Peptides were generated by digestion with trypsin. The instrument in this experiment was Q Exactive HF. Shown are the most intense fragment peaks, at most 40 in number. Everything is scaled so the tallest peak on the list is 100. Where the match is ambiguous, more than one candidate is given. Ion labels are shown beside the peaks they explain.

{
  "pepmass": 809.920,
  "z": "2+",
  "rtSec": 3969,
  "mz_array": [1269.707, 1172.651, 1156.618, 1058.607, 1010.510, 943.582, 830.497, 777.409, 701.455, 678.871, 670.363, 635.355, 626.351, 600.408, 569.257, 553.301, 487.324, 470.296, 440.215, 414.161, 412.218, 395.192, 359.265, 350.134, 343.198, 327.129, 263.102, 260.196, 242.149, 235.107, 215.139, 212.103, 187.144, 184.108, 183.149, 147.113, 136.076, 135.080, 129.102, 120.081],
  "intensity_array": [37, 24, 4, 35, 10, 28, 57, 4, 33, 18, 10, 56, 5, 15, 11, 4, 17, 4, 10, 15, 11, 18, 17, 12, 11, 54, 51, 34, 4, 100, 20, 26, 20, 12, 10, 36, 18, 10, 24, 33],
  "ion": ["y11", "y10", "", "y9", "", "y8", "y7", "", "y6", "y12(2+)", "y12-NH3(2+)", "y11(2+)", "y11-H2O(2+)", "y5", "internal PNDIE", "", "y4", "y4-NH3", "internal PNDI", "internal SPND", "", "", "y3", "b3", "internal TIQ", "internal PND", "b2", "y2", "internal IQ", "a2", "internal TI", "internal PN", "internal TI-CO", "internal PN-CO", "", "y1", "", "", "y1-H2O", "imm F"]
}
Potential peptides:
1. DFSPNDIETIQVLK [0.99]
Modifications: none; Elemental formula: C72H115N17O25; Calculated monoisotopic mass: 1617.8250 Da; Bonds covered: 12 of 13; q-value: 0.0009; Precursor neutral mass: 1617.825 Da; Order not shown by the fragments: D1-F2